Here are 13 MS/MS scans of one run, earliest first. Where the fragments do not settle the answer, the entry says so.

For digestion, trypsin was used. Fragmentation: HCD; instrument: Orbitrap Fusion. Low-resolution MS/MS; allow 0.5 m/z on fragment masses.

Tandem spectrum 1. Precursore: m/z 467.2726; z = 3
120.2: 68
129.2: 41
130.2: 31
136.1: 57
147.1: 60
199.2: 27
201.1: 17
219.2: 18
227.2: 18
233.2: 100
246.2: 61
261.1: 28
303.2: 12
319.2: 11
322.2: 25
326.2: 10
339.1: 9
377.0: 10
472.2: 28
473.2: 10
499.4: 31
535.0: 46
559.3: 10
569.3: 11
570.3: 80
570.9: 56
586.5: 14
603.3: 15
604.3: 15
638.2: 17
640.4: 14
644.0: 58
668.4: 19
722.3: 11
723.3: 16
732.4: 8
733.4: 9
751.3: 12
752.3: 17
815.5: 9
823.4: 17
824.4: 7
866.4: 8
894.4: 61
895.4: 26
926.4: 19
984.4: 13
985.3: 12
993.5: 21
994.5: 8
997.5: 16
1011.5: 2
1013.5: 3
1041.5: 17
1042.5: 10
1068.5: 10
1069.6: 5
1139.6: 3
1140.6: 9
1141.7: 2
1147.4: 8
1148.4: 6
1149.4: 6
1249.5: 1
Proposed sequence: unidentified

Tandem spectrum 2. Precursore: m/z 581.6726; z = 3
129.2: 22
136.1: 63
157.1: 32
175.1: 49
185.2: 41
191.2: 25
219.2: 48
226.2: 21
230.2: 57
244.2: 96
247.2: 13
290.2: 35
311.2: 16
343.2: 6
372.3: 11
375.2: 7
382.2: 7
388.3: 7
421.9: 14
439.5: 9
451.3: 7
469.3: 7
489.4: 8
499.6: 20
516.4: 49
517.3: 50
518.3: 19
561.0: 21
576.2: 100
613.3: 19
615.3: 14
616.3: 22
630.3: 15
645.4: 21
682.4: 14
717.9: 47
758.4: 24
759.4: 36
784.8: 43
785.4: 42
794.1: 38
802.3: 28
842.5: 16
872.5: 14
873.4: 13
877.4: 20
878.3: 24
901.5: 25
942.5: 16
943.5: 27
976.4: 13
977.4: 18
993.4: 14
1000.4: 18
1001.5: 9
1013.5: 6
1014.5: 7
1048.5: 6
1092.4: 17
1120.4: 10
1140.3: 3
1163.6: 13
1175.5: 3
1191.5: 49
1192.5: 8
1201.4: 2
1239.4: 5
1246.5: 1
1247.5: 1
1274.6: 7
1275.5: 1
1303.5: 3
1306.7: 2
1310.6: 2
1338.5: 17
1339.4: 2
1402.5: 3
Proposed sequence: RLQAFEGVVIAIRN[Deamidated]R
ID confidence: 0.99
Could also be: none found
Precursor mass error: +0.5 ppm
Share of listed intensity explained: 25%
Fragment assignments: {"157.1": "y1-H2O", "175.1": "y1", "290.2": "y2", "372.3": "y6++", "421.9": "y7++", "469.3": "b4", "499.6": "y9++", "613.3": "y5-NH3", "616.3": "b5", "630.3": "y5", "784.8": "b14++", "794.1": "y14++", "802.3": "b7", "842.5": "y7", "901.5": "b8", "1000.4": "b9", "1001.5": "b9 isotope", "1274.6": "y11", "1275.5": "y11 isotope"}

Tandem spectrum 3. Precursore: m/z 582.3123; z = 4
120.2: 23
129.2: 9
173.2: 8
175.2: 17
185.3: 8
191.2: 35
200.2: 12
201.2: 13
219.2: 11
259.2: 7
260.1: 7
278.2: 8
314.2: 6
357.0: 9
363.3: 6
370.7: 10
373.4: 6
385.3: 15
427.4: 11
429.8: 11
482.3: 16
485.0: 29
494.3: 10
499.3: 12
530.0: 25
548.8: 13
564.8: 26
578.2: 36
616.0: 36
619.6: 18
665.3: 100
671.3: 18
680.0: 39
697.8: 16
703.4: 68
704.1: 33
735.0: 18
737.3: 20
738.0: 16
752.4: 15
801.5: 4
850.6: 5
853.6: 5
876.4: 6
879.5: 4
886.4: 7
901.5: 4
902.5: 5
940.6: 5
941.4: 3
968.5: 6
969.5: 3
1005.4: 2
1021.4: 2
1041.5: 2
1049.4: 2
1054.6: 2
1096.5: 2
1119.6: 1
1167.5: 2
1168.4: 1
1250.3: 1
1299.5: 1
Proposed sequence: unidentified

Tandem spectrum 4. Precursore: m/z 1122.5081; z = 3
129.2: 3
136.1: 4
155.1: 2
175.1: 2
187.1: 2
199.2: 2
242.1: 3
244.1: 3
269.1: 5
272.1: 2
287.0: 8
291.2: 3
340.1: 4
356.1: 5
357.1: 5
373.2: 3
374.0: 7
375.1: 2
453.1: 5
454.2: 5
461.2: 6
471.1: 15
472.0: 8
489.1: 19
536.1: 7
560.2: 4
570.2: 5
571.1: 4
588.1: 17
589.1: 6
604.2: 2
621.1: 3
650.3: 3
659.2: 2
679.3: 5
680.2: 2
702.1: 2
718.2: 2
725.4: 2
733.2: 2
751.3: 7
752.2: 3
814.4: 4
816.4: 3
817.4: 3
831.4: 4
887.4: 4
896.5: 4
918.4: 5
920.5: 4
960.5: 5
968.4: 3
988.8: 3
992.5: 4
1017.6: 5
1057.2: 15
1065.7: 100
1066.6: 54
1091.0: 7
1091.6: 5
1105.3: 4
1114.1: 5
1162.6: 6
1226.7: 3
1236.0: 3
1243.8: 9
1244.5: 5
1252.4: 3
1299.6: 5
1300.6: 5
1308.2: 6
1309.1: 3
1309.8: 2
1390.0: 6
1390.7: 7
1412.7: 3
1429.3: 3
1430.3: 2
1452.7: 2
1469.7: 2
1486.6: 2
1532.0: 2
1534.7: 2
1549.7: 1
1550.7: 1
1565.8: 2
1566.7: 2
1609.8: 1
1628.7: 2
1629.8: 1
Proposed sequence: [Formyl]-SGNSDVYENEIPGGQYTNLHFQAHSMGLGSK
ID confidence: 0.85
Could also be: none found
Precursor mass error: -0.9 ppm
Share of listed intensity explained: 56%
Fragment assignments: {"136.1": "imm Y", "155.1": "b2-H2O", "269.1": "b3-H2O", "287.0": "b3", "291.2": "y3", "356.1": "b4-H2O", "357.1": "b4-NH3", "374.0": "b4", "375.1": "b4 isotope", "461.2": "y5", "471.1": "b5-H2O", "489.1": "b5", "560.2": "a6", "570.2": "b6-H2O", "588.1": "b6", "589.1": "b6 isotope", "650.3": "y12++", "679.3": "y7", "680.2": "y7 isotope", "733.2": "b7-H2O", "751.3": "b7", "752.2": "b7 isotope", "814.4": "y15++", "816.4": "y8", "887.4": "y9", "1057.2": "y20-NH3++", "1065.7": "y20++", "1105.3": "b10-H2O", "1162.6": "y11", "1243.8": "y23++", "1299.6": "y12", "1300.6": "y12 isotope", "1308.2": "y24++", "1412.7": "y13"}

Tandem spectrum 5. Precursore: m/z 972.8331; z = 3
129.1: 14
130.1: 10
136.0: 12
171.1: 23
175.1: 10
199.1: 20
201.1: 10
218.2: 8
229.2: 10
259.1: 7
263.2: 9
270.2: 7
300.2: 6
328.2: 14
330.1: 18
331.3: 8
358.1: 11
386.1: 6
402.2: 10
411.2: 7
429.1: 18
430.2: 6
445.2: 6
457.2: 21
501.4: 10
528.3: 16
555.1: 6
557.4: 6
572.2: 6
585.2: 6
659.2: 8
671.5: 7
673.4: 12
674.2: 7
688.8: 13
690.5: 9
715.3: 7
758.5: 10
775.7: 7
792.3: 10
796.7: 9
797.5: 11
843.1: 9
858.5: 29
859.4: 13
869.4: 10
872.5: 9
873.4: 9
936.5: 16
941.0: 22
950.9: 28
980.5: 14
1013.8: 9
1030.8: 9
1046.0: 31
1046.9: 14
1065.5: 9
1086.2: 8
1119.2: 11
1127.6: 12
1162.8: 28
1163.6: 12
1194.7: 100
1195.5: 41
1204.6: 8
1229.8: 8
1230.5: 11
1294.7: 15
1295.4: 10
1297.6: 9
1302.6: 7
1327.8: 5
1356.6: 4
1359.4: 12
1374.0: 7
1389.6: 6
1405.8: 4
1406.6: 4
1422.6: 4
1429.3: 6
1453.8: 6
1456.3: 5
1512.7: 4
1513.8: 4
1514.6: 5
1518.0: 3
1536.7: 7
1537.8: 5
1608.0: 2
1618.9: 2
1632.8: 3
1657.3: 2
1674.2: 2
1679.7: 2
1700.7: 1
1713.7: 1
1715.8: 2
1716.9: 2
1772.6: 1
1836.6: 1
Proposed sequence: VVEEAPSIFLDPETRQAM[Oxidation]GEQAVALAK selected as M+1
ID confidence: 0.90
Could also be: none found
Share of listed intensity explained: 37%
Protein: Propionyl-CoA carboxylase alpha chain, mitochondrial (Pcca, Q91ZA3)
Fragment assignments: {"129.1": "y1-H2O", "171.1": "a2", "199.1": "b2", "201.1": "y2-NH3", "218.2": "y2", "300.2": "a3", "328.2": "b3", "402.2": "y4", "457.2": "b4", "501.4": "y5", "528.3": "b5", "572.2": "y6", "797.5": "a8", "858.5": "y16++", "869.4": "y9-NH3", "1046.0": "y19++", "1194.7": "y22++", "1230.5": "y23++", "1294.7": "y24++", "1297.6": "b12", "1359.4": "y25++", "1618.9": "y15", "1715.8": "y16", "1716.9": "y16 isotope"}

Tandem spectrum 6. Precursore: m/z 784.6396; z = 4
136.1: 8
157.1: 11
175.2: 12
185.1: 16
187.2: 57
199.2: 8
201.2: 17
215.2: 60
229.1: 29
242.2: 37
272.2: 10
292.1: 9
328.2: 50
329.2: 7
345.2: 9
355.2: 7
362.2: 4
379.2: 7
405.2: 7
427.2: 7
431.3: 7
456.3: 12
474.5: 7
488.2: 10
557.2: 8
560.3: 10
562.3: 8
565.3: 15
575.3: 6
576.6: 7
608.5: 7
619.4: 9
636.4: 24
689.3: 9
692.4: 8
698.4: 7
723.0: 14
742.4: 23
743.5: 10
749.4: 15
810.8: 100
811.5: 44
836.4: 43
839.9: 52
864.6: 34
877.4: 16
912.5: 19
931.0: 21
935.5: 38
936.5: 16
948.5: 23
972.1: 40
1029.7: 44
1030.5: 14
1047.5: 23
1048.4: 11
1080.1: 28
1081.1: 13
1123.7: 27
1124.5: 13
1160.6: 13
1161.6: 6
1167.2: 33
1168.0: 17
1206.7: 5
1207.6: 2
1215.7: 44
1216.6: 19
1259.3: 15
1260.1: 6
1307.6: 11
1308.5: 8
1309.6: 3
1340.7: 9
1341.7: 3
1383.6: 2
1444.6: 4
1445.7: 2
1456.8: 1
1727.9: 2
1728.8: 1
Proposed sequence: TLLQYSPSSTN[Deamidated]SQPWHFIVASTEEGKAR
ID confidence: 0.80
Could also be: TLLQYSPSSTNSQ[Deamidated]PWHFIVASTEEGKAR (0.15)
Fragment assignments (first sequence): {"136.1": "imm Y", "157.1": "y1-H2O", "175.2": "y1", "187.2": "a2", "215.2": "b2", "229.1": "y2-NH3", "328.2": "b3", "345.2": "y6++", "431.3": "y4", "456.3": "b4", "560.3": "y5", "619.4": "b5", "689.3": "y6", "723.0": "y13++", "749.4": "y20+++", "810.8": "y22+++", "839.9": "y23+++", "864.6": "y15++", "877.4": "y8", "948.5": "y9", "972.1": "y17++", "1029.7": "y18++", "1047.5": "y10", "1048.4": "y10 isotope", "1080.1": "y19++", "1123.7": "y20++", "1160.6": "y11", "1161.6": "y11 isotope", "1167.2": "y21++", "1206.7": "y22-H2O++", "1215.7": "y22++", "1259.3": "y23++", "1307.6": "y12", "1308.5": "y12 isotope", "1340.7": "y24++", "1444.6": "y13", "1727.9": "y15", "1728.8": "y15 isotope"}

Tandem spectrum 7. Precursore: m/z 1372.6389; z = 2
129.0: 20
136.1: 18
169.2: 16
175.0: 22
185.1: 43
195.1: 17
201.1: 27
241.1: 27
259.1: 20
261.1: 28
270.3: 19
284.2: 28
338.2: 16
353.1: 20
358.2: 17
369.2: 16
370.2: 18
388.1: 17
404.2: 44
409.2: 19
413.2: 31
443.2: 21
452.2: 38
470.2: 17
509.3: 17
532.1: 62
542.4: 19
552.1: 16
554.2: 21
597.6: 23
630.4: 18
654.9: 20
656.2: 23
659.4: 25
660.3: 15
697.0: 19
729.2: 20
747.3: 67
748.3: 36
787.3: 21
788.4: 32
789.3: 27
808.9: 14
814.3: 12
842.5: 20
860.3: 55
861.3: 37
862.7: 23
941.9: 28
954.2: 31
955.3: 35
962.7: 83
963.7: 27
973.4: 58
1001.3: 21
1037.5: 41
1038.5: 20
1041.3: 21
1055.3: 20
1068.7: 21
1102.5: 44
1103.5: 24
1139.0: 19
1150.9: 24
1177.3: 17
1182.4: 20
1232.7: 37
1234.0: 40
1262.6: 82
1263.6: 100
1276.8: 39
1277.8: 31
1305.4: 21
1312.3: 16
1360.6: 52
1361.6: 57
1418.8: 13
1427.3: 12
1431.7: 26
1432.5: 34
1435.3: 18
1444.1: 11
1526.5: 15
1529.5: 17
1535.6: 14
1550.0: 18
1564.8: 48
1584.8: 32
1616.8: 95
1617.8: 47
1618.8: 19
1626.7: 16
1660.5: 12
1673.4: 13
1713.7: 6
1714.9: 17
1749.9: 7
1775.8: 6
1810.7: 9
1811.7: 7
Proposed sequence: ALVEEEPSDN[Deamidated]DLAEEELLSQGATQR
ID confidence: 0.75
Could also be: none found
Fragment assignments: {"175.0": "y1", "185.1": "b2", "284.2": "b3", "404.2": "y3", "413.2": "b4", "532.1": "y5", "660.3": "y6", "729.2": "y7-H2O", "747.3": "y7", "748.3": "y7 isotope", "860.3": "y8", "861.3": "y8 isotope", "973.4": "y9", "1037.5": "y19++", "1102.5": "y10", "1103.5": "y10 isotope", "1182.4": "b11-H2O", "1360.6": "y12", "1431.7": "y13"}

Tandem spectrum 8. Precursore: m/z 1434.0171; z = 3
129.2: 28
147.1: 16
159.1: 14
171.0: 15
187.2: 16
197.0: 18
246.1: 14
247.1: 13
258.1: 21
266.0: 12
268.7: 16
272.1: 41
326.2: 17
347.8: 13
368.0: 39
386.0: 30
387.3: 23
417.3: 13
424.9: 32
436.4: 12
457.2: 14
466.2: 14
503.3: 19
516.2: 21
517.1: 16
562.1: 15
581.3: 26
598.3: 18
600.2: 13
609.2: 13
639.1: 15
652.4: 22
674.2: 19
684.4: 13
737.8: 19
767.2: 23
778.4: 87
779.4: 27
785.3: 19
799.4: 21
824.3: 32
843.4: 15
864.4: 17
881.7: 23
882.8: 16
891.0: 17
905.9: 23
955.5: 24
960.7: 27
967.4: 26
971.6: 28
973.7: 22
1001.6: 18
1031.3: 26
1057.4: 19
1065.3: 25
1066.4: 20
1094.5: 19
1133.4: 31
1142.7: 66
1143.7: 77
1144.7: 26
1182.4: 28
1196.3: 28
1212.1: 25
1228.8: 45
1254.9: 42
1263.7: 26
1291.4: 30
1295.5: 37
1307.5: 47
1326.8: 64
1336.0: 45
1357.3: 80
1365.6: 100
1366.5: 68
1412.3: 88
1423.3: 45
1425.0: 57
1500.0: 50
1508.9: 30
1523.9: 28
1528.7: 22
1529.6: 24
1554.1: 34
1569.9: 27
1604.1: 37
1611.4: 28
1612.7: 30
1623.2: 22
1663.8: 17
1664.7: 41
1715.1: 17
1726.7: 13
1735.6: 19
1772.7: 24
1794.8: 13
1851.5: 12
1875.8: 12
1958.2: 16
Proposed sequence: KGVTPDIIM[Oxidation]PTGNEETETGEKFEDNALPWDSIDAATYVK selected as M+2
ID confidence: 0.50
Could also be: KGVTPDIIM[Oxidation]PTGN[Deamidated]EETETGEKFEDNALPWDSIDAATYVK selected as M+1 (0.35)
Fragment assignments (first sequence): {"129.2": "y1-H2O", "147.1": "y1", "159.1": "imm W", "246.1": "y2", "466.2": "b5-NH3", "581.3": "y5", "598.3": "b6", "652.4": "y6", "767.2": "y7", "824.3": "b8 or y22+++", "967.4": "y9", "971.6": "b9", "1196.3": "b22++", "1263.7": "b35+++", "1365.6": "y12", "1366.5": "y12 isotope", "1663.8": "y15", "1664.7": "y30++", "1794.8": "y32++"}

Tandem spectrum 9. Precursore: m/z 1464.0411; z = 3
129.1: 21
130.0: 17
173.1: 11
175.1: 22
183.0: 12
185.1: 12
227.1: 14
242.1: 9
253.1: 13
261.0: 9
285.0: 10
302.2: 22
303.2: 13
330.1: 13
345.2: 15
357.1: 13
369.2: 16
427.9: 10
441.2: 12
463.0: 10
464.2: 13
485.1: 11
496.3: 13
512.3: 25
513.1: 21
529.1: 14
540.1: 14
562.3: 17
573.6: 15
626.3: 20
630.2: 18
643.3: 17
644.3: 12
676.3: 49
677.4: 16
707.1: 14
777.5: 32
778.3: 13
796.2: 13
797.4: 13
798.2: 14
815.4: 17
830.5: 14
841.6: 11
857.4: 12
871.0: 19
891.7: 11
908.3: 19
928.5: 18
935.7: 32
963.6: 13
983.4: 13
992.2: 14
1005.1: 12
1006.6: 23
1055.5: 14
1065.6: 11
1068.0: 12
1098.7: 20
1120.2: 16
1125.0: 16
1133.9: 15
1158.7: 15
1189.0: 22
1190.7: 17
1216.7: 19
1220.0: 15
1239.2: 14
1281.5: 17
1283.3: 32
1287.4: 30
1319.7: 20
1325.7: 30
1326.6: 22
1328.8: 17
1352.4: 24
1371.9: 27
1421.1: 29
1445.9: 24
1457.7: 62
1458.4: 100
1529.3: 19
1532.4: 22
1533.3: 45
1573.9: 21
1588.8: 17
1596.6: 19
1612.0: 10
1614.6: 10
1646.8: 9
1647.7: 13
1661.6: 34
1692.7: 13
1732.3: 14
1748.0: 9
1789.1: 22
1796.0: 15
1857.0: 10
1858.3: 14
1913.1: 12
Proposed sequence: EATIDVN[Deamidated]ALAAKQPVTEQEIASYYEQNKNNFMTPEQFR selected as M+1
ID confidence: 0.80
Could also be: none found
Fragment assignments: {"173.1": "a2", "175.1": "y1", "183.0": "b2-H2O", "302.2": "b3", "512.3": "b5-H2O", "562.3": "y4-NH3", "676.3": "y5", "677.4": "y5 isotope", "777.5": "y6", "778.3": "y6 isotope", "798.2": "b8-NH3", "815.4": "b8", "908.3": "y7", "928.5": "b9", "1055.5": "y8", "1098.7": "y17++", "1190.7": "y19++", "1283.3": "y10", "1287.4": "y33+++", "1325.7": "y34+++", "1457.7": "precursor-H2O+++", "1532.4": "y25++", "1596.6": "y26++"}

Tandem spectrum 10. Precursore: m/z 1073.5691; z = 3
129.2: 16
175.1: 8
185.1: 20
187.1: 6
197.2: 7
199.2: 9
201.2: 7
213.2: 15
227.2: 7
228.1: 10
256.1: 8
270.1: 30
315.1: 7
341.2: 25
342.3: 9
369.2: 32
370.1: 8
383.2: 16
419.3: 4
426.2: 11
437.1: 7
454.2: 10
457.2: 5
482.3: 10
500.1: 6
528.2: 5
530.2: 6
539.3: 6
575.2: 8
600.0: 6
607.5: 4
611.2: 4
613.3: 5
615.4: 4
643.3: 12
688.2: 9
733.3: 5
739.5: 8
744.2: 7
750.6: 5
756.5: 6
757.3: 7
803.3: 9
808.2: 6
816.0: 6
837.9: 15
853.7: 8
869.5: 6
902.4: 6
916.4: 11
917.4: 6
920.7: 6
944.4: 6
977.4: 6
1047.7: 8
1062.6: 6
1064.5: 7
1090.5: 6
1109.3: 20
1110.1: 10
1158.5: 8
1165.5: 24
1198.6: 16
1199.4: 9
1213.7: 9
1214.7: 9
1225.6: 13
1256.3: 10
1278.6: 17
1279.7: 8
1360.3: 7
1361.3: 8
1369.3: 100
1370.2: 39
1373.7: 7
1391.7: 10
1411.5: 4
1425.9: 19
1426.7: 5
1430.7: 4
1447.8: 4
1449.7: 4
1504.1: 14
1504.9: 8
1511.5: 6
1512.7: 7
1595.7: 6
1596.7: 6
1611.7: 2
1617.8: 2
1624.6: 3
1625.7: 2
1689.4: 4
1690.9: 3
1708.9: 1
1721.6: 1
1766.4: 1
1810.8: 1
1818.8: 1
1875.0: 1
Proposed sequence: LVGVIPEDQSVLRASN[Deamidated]QGEPVILDINADAGK
ID confidence: 0.40
Could also be: LVGVIPEDQ[Deamidated]SVLRASNQGEPVILDINADAGK (0.30); LVGVIPEDQSVLRASNQ[Deamidated]GEPVILDINADAGK (0.20)
Fragment assignments (first sequence): {"185.1": "a2", "213.2": "b2", "270.1": "b3", "341.2": "a4", "369.2": "b4", "370.1": "b4 isotope", "454.2": "a5", "482.3": "b5", "575.2": "y6", "613.3": "y12++", "688.2": "y7", "739.5": "b14++", "803.3": "y8", "837.9": "y24+++", "916.4": "y9", "917.4": "y9 isotope", "1198.6": "y23++", "1225.6": "y12", "1256.3": "y24++", "1369.3": "y26++", "1425.9": "y27++", "1504.1": "y29++"}

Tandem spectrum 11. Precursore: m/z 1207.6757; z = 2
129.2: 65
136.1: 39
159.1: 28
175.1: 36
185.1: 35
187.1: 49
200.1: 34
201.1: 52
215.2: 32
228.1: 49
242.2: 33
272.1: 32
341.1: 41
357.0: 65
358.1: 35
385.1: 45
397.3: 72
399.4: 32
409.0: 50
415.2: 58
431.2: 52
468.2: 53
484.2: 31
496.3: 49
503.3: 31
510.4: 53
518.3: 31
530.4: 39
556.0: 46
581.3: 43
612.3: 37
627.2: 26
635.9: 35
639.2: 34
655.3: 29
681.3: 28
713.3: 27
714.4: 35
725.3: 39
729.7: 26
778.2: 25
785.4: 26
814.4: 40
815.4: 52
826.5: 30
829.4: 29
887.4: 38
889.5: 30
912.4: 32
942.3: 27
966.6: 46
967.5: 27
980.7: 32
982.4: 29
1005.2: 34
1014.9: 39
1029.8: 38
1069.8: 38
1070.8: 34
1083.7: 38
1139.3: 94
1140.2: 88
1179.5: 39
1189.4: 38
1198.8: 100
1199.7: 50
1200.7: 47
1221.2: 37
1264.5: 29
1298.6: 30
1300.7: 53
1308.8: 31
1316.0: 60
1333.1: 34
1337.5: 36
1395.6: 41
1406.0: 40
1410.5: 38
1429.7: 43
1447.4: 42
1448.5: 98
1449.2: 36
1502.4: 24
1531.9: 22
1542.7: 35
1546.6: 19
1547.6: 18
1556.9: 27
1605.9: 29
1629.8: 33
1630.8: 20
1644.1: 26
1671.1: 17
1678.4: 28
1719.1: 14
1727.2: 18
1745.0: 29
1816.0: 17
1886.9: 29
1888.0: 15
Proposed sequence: VTITIAADSIETAVK[Acetyl]SELVNVAK
ID confidence: 0.85
Could also be: none found
Precursor mass error: +2.2 ppm
Share of listed intensity explained: 18%
Fragment assignments: {"200.1": "y2-H2O", "201.1": "b2", "415.2": "b4", "431.2": "y4", "530.4": "y5", "581.3": "b6-H2O", "785.4": "b8", "815.4": "y15++", "1198.8": "precursor-H2O++", "1300.7": "y12", "1429.7": "y13", "1629.8": "y15", "1630.8": "y15 isotope", "1745.0": "y16", "1816.0": "y17", "1886.9": "y18", "1888.0": "y18 isotope"}

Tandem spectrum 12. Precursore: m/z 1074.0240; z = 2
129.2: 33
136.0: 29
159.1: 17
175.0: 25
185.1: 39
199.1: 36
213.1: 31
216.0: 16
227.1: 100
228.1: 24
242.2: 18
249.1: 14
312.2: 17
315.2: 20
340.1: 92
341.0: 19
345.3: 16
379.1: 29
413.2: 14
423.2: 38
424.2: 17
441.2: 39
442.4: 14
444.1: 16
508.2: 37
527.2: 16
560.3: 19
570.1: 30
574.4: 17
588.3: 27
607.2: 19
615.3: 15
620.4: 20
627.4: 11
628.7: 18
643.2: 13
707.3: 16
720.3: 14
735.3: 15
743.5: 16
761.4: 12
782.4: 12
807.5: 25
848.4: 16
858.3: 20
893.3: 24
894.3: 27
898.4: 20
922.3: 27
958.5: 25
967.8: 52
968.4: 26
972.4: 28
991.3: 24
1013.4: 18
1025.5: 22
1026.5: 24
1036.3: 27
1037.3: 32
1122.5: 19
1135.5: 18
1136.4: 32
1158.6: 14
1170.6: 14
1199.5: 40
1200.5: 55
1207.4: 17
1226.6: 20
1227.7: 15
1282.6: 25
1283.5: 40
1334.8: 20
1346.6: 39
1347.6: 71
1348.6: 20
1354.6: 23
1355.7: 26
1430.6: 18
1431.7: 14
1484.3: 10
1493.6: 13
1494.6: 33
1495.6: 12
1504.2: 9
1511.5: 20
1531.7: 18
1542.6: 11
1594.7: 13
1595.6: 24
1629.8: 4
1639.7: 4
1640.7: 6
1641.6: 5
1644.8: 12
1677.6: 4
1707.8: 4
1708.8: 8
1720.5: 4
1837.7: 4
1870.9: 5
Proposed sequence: IVPELTFFYDN[Deamidated]SLVEGM[Oxidation]R
ID confidence: 0.98
Could also be: none found
Precursor mass error: +1.9 ppm
Share of listed intensity explained: 27%
Fragment assignments: {"136.0": "imm Y", "175.0": "y1", "185.1": "a2", "213.1": "b2", "379.1": "y3", "508.2": "y4", "607.2": "y5", "720.3": "y6", "782.4": "b7-H2O", "807.5": "y7", "922.3": "y8", "967.8": "y16++", "1037.3": "y9", "1200.5": "y10", "1347.6": "y11", "1348.6": "y11 isotope", "1494.6": "y12", "1495.6": "y12 isotope", "1595.6": "y13", "1639.7": "b14", "1708.8": "y14", "1837.7": "y15"}

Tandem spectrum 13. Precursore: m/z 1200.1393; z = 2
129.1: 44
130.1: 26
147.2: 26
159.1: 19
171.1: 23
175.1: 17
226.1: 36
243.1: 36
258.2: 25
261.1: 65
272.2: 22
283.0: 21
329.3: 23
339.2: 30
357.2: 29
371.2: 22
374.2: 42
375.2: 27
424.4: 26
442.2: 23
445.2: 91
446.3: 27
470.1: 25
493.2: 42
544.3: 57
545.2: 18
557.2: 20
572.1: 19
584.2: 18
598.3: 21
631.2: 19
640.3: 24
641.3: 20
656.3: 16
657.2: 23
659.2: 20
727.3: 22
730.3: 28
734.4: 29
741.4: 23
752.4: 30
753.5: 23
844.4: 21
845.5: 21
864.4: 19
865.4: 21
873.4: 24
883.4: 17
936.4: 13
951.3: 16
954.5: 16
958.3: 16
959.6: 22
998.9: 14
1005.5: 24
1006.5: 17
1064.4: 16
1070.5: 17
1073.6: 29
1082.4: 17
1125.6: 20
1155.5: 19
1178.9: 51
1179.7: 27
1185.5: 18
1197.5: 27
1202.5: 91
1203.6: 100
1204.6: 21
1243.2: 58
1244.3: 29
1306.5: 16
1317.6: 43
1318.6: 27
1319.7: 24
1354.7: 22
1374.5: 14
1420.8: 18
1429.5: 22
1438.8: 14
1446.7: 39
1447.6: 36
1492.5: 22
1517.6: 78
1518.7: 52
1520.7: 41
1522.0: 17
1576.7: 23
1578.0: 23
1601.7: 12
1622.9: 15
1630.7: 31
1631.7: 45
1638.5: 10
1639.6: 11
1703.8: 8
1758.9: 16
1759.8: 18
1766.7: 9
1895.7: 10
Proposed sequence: unknown